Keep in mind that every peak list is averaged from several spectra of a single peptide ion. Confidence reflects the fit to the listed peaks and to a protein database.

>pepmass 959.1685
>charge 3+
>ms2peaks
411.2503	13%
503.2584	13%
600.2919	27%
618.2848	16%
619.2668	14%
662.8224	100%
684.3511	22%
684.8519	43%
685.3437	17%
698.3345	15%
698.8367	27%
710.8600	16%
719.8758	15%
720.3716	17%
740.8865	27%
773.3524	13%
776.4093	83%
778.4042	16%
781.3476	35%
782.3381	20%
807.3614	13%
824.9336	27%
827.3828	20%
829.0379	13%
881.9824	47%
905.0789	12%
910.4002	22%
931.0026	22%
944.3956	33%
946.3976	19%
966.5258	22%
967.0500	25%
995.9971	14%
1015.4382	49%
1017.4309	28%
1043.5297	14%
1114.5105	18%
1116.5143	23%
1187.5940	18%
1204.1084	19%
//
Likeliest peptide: LDLQSDTLRPDLIAPLVAYYDPVC[+57.0215]K (strong)
Elemental formula: C130H207N31O40S | Bond coverage: 11 of 24 | Order not shown by the fragments: L1-T7, L8-L12, P22-K25
Peak identities: 503.26 is y4, 618.28 is y5, 662.82 is y11 2+, 684.35 is b12 2+, 698.33 is y12 2+, 740.89 is b13 2+, 773.35 is b7, 776.41 is b14 2+, 781.35 is y6, 782.34 is y6 isotope, 824.93 is b15 2+, 931.00 is b17 2+, 944.40 is y7, 966.53 is b18 2+, 1015.44 is y8, 1043.53 is y18-NH3 2+, 1114.51 is y9

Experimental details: Biological source: Zea mays. Fragmentation type: CID.